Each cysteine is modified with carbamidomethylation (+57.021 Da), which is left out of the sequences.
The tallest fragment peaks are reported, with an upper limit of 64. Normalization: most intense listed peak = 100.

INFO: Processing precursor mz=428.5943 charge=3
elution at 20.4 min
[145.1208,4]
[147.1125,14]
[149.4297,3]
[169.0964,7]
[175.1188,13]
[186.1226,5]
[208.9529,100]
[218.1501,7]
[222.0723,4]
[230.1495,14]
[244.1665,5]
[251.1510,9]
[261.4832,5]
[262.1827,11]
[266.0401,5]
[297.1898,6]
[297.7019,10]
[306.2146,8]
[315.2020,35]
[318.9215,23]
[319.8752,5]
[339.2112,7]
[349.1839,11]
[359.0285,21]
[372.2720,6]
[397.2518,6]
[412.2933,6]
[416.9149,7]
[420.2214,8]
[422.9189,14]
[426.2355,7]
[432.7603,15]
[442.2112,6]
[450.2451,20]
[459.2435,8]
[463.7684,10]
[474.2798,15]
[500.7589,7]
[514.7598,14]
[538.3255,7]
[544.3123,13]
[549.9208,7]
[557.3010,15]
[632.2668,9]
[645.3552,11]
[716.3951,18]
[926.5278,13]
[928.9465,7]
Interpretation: KTKPLATTQPAK
Match confidence: high
Chemical formula: C57H102N16O17; Precursor mass error: +0.1 ppm; Intensity explained: 28%; Backbone bonds with an ion: 8 of 11; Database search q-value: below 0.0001; Protein match: Microtubule-associated protein 4 (MAP4, P27816); Protein's organism: Homo sapiens; Measured neutral mass: 1282.761 Da
Peaks accounted for: 147.1125: y1; 218.1501: y2; 230.1495: b2; 297.1898: y3-H2O; 315.2020: y3; 422.9189: precursor-NH3+++; 426.2355: y4-NH3; 463.7684: y9++; 544.3123: y5; 645.3552: y6; 716.3951: y7; 926.5278: y9

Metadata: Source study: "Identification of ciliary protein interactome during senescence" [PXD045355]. Organism of origin: Homo sapiens. Conditions of this sample: strain: RPTEC/TERT1; material: renal proximal tubular epithelial cells; genotype: APEX2 only; extract: streptavidin enrichment of biotinylated proteins. Proteins were subjected to digestion with trypsin. Spectra were acquired on Q Exactive.